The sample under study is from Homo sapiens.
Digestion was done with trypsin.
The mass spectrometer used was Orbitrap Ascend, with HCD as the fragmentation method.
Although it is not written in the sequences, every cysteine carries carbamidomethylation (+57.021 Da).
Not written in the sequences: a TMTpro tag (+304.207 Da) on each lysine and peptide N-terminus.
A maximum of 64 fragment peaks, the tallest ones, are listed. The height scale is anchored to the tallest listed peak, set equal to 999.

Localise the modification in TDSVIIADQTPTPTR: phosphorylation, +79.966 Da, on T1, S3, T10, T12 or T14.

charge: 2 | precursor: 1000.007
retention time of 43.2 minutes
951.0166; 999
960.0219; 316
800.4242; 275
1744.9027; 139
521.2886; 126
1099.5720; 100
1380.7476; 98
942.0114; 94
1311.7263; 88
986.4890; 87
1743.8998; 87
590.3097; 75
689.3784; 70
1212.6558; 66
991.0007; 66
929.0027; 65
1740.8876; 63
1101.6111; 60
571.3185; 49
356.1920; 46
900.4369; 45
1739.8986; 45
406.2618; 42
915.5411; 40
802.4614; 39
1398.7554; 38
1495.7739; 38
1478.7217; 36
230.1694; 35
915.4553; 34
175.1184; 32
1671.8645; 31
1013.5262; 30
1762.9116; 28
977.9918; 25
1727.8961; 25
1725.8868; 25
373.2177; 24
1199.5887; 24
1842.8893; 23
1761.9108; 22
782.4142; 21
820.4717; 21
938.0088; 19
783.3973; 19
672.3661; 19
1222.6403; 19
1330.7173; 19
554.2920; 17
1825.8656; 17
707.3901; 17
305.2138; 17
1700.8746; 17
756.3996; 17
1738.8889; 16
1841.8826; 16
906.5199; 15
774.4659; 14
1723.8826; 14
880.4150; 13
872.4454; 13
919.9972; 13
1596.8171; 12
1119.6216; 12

With the modification on S3 there is a fit to b1 at 406.2618, b2 at 521.2886 and y13 at 1478.7217; with it on T1 there is not. Fits S3, not T10: y7 at 800.4242, y10 at 1099.5720 and y12 at 1311.7263. The modification must be on S3, not on T12, to fit y7 at 800.4242, y10 at 1099.5720 and y12 at 1311.7263. Modified at S3: TDS(ph)VIIADQTPTPTR.

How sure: confident
Peak annotations: 175.1184 -> y1 | 373.2177 -> y3 | 571.3185 -> y5 | 672.3661 -> y6 | 800.4242 -> y7 | 915.4553 -> y8 | 986.4890 -> y9 | 1099.5720 -> y10 | 1212.6558 -> y11 | 1311.7263 -> y12 | 1478.7217 -> y13 | 406.2618 -> b1 | 521.2886 -> b2 | 900.4369 -> b5 | 1013.5262 -> b6 | 1199.5887 -> b8 | 356.1920 -> y3-NH3 | 554.2920 -> y5-NH3 | 782.4142 -> y7-H2O | 783.3973 -> y7-NH3 | 1380.7476 -> y13-H3PO4 | 1495.7739 -> y14-H3PO4 | 590.3097 -> b3-H3PO4 | 689.3784 -> b4-H3PO4 | 802.4614 -> b5-H3PO4 | 915.5411 -> b6-H3PO4 | 1101.6111 -> b8-H3PO4 | 1330.7173 -> b10-H3PO4 | 872.4454 -> a5 | 951.0166 -> precursor-H3PO4^2+ | 991.0007 -> precursor-H2O^2+ | 305.2138 -> cleaved tag